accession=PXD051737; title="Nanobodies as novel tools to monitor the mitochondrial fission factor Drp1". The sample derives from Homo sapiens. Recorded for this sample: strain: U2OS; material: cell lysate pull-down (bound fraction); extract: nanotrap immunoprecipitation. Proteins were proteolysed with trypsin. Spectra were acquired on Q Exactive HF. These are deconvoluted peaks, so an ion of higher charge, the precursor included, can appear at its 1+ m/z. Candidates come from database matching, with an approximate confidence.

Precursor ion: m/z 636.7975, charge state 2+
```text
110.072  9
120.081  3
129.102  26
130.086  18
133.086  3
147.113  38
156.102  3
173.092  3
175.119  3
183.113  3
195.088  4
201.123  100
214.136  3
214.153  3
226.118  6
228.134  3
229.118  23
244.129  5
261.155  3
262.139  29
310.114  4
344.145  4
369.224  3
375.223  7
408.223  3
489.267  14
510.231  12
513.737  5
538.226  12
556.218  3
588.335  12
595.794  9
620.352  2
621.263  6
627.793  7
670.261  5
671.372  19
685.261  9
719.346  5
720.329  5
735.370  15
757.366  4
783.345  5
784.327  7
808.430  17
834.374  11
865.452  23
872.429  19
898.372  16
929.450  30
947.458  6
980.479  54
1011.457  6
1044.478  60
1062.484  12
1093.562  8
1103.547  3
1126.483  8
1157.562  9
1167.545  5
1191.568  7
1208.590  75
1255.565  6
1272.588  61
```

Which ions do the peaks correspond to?
201.123 is a2, 1272.588 is p, 1044.478 is y9, 980.479 is y9-CH4SO, 147.113 is y1, 929.450 is y8, 262.139 is y2, 129.102 is y1-H2O, 229.118 is b2, 865.452 is y8-CH4SO, 872.429 is y7, 671.372 is y6-CH4SO, 130.086 is y1-NH3, 808.430 is y7-CH4SO, 898.372 is b8, 735.370 is y6, 489.267 is y4, 588.335 is y5, 538.226 is b5, 510.231 is a5, 1062.484 is b10-CH4SO, 834.374 is b8-CH4SO, 685.261 is b6, 1157.562 is y10, 110.072 is H immonium, 1093.562 is y10-CH4SO, 1126.483 is b10, 375.223 is y3, 627.793 is p-H2O^2, 784.327 is b7, 947.458 is b9-CH4SO, 621.263 is b6-CH4SO, 1011.457 is b9, 244.129 is y2-H2O, 720.329 is b7-CH4SO, 513.737 is y9-H2O^2, 310.114 is DGH internal, 195.088 is GH internal, 344.145 is b3, 228.134 is NL internal

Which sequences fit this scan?
#1 DIDGHM(+15.99)VNLDK	99%

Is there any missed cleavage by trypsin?
It has none.

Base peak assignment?
You are looking at a2 at m/z 201.123, which corresponds to the first 2 residues (DI), charge 1+, minus CO.

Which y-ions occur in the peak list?
y1, y2, y3, y4, y5, y6, y7, y8, y9 and y10.

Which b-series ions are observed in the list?
b2, b3, b5, b6, b7, b8, b9 and b10.